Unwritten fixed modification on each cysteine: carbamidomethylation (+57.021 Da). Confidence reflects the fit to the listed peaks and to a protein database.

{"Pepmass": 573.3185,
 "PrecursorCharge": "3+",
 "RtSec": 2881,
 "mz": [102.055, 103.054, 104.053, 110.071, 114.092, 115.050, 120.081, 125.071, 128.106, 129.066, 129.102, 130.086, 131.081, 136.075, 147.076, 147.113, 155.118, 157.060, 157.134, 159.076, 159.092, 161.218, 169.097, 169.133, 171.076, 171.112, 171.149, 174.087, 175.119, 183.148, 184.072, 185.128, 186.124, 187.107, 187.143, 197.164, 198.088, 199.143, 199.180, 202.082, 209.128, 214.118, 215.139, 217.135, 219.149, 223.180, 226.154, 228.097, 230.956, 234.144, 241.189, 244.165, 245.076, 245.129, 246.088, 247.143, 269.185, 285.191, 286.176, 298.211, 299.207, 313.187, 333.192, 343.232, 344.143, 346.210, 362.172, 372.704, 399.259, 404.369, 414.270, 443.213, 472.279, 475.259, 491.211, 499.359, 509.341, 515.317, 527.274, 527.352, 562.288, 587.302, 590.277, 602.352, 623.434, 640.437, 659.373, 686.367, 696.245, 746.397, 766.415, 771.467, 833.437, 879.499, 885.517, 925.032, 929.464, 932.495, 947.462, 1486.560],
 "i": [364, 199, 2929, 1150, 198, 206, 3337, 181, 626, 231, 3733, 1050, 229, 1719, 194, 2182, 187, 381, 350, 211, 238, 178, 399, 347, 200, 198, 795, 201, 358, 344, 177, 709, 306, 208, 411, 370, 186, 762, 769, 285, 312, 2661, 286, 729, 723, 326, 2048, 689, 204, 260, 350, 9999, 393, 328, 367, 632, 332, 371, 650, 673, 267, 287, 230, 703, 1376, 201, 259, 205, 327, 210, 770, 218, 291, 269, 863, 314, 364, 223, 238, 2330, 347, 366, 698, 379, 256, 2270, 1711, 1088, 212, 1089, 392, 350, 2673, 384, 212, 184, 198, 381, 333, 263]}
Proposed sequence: KTIALIMNSSGSTGLPK
Confidence: 99%
Mods: none | Molecular formula: C74H132N20O24S | Theoretical neutral mass: 1716.9444 Da | Precursor mass error: -6.2 ppm | Backbone bonds with an ion: 12 of 16 | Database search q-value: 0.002 | Precursor neutral mass: 1716.934 Da | Order taken from the database: K1-I3, T13-L15
Assignments:
immonium M	104.053
y1-H2O	129.102
y1-NH3	130.086
internal-TG-CO	131.081
y1	147.113
internal-IA-CO	157.134
internal-TG	159.076
internal-GL	171.112
internal-NS-CO	174.087
internal-NS-H2O	184.072
internal-IA	185.128
internal-TI-CO	187.143
internal-NS	202.082
internal-TI	215.139
internal-IM-CO	217.135
y2-H2O	226.154
y2	244.165
internal-IM	245.129
internal-MN	246.088
internal-TIA	286.176
internal-IAL	298.211
b3	343.232
internal-TIAL	399.259
b4	414.270
a5	499.359
b5-H2O	509.341
y5	515.317
b5	527.352
y12-H2O++	587.302
y6	602.352
b6	640.437
y7	659.373
y8	746.397
b7	771.467
y9	833.437
b8	885.517
y10-H2O	929.464
y10	947.462

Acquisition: Proteolysis: trypsin. MS2 spectra: HCD, acquired on Q Exactive.